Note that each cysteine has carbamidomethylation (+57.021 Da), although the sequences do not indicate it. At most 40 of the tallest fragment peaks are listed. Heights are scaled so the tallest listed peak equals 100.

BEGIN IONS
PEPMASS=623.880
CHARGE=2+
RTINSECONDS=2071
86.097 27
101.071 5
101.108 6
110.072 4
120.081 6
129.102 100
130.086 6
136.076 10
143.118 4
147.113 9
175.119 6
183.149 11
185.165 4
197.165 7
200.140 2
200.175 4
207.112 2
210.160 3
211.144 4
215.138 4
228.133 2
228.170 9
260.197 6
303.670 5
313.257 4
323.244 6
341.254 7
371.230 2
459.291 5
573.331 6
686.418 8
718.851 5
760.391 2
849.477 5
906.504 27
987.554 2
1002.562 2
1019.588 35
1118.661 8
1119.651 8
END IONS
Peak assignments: [(147.11, "y1"), (260.20, "y2"), (459.29, "y4"), (573.33, "y5"), (686.42, "y6"), (849.48, "y7"), (906.50, "y8"), (1019.59, "y9"), (1118.66, "y10"), (228.17, "b2"), (341.25, "b3"), (987.55, "b9"), (129.10, "y1-H2O"), (130.09, "y1-NH3"), (371.23, "y3-NH3"), (1002.56, "y9-NH3"), (210.16, "b2-H2O"), (211.14, "b2-NH3"), (323.24, "b3-H2O"), (101.11, "a1"), (200.18, "a2"), (313.26, "a3"), (200.14, "LN-CO internal"), (228.13, "LN internal"), (86.10, "imm(L/I)"), (101.07, "imm(Q)"), (136.08, "imm(Y)")]
Top hit: KVIGYLNAQLK - 99%
Molecular formula: C58H99N15O15
Intensity explained: 82%
Bond coverage: 9 of 10
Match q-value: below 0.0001

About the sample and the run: The sample under study is from Burkholderia sp. H5.7(2011). Conditions of this sample: strain: SRS-46; genome: SAMN08567954; material: cells; treatment: uranyl nitrate; dose: 1000 µM uranium; time: 1 day; medium: 4 M medium with 0.04% yeast extract. Protease for the digest: trypsin. Mass spectrometer: Q Exactive.